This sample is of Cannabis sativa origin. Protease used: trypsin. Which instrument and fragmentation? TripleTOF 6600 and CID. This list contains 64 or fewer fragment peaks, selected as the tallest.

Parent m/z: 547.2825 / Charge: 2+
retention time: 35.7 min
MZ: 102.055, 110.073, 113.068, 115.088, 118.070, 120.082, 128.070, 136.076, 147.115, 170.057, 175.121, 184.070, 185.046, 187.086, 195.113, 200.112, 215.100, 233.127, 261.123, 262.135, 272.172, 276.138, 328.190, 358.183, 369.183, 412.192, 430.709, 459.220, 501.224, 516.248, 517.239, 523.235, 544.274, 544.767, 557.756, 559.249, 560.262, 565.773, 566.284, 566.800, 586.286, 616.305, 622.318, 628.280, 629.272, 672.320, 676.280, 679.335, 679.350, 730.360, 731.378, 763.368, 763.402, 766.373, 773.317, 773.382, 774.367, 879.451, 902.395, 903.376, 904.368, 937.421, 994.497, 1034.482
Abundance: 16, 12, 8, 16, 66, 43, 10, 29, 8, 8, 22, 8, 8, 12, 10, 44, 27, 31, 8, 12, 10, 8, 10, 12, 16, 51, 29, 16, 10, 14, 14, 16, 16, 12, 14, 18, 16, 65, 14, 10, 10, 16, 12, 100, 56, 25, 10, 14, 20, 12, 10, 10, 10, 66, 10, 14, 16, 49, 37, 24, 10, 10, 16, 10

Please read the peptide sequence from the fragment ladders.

Precursor (2+) at m/z 547.2825: neutral mass 1092.550 Da.

y series | from C-terminus | start H2O + H+ (19.018):
y1 147.115: +128.097 = K
y2 262.135: +115.020 = D
y 622.318: +360.183 = a gap of unknown composition
y 679.335: +57.017 = G
y 766.373: +87.038 = S
y 879.451: +113.078 = L/I
y 994.497: +115.046 = D
Step from the final y ion to the whole peptide (MH+): 99.06 = V

The b series is read from the N-terminus and starts from a proton (1.007):
b2 215.100: +214.093 = a gap that could be D + V
b3 328.190: +113.090 = L/I

Combined: VDLSG<360.183>DK. These steps give only the mass of each gap. Leu and Ile weigh the same, so both are written L.

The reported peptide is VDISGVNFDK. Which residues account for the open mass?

360.183 Da is VNF, whose residues add up to 360.180.
The peptide's calculated mass is 1092.545 Da.

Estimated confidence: confident
Peak identities:
120.082	imm F
147.115	y1
215.100	b2
262.135	y2
328.190	b3
622.318	y5
679.335	y6
766.373	y7
879.451	y8
994.497	y9